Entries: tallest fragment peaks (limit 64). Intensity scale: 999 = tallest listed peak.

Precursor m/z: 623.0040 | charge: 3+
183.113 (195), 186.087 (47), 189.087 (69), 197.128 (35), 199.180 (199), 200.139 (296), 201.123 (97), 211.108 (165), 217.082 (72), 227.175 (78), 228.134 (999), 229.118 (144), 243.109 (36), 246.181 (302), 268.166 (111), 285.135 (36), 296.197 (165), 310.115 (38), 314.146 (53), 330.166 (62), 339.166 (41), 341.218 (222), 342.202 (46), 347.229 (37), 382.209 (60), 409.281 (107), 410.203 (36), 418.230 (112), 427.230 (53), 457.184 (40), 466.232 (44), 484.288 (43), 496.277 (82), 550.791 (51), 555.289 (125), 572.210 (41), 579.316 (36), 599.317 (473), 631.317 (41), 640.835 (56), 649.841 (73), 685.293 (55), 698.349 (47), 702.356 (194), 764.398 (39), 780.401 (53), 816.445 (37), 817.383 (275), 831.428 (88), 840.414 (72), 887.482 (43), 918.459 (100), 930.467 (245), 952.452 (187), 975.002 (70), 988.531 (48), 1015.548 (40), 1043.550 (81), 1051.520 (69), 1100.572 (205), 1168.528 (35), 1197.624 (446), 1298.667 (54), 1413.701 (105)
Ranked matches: {"INIIDTPGLLDFHGDVK": "99%"}
Theoretical neutral mass: 1865.9887 Da | Matched intensity: 74% | Bonds covered: 13 of 16 | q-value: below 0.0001 | Order not fixed by the main ion series: I1-N2, G14-D15, V16-K17
Identified fragments: 246.181 (y_2), 418.230 (y_4), 555.289 (y_5), 702.356 (y_6), 817.383 (y_7), 930.467 (y_8), 1043.550 (y_9), 1100.572 (y_10), 550.791 (y_10²⁺), 1197.624 (y_11), 599.317 (y_11²⁺), 1298.667 (y_12), 649.841 (y_12²⁺), 1413.701 (y_13), 228.134 (b_2), 341.218 (b_3), 640.835 (y_12-H2O²⁺), 698.349 (y_13-H2O²⁺), 211.108 (b_2-NH3), 200.139 (a_2), 189.087 (int DT-CO), 199.180 (int II-CO), 201.123 (int ID-CO), 217.082 (int DT), 227.175 (int II), 229.118 (int ID), 268.166 (int PGL), 285.135 (int FH), 310.115 (int HGD), 330.166 (int IDT), 342.202 (int IID), 457.184 (int DFHG), 496.277 (int PGLLD)

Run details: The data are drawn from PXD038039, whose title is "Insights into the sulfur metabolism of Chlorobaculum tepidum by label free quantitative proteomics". Organism(s): Chlorobaculum tepidum TLS. The sample: material: whole cell lysate; time: 20 hours post incubation. Digested with trypsin. Spectra were acquired by HCD fragmentation.